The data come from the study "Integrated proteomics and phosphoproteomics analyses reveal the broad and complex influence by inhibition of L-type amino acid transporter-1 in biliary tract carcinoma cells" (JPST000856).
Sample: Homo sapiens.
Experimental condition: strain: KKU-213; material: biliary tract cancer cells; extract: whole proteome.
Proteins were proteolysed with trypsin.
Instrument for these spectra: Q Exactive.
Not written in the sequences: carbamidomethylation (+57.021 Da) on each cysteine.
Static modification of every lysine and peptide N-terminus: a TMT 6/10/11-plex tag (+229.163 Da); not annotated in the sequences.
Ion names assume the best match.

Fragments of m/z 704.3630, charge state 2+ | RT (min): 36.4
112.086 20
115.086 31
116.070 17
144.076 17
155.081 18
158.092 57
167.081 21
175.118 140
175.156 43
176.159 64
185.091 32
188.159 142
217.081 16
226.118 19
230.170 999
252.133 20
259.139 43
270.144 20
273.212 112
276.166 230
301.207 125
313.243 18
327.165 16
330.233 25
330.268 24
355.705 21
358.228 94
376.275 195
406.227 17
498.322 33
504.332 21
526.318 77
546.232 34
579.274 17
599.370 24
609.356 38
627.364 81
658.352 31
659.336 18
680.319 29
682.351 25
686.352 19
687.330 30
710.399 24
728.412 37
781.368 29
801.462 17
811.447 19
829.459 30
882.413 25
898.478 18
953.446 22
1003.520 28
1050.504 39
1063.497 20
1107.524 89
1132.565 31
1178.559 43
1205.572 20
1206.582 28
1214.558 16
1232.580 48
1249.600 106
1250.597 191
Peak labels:
| m/z | ion |
|---|---|
| 112.086 | imm. R-NH3 |
| 158.092 | y1-NH3+ |
| 175.118 | y1+ |
| 226.118 | int(GPA) |
| 230.170 | intact tag |
| 252.133 | int(PAT-H2O) |
| 259.139 | y2-NH3+ |
| 270.144 | int(PAT) |
| 273.212 | a1+ |
| 276.166 | y2+ |
| 301.207 | b1+ |
| 327.165 | int(GPAT) |
| 330.233 | a2+ |
| 358.228 | b2+ |
| 498.322 | a4+ |
| 526.318 | b4+ |
| 579.274 | y5+ |
| 599.370 | a5+ |
| 609.356 | b5-H2O+ |
| 627.364 | b5+ |
| 680.319 | y6+ |
| 710.399 | b6-H2O+ |
| 728.412 | b6+ |
| 781.368 | y7+ |
| 801.462 | a7+ |
| 811.447 | b7-H2O+ |
| 829.459 | b7+ |
| 882.413 | y8+ |
| 898.478 | b8-H2O+ |
| 953.446 | y9+ |
| 1003.520 | b9+ |
| 1050.504 | y10+ |
| 1107.524 | y11+ |
| 1132.565 | b10+ |
Rank 1: AGPATTTSSETR (probable, 90%)
Mods: only the fixed ones | Elemental formula: C54[13C]4H99N16[15N]O23 | Bond coverage: 10 of 11 | Protein's organism: Homo sapiens | Residues the ladder does not order: none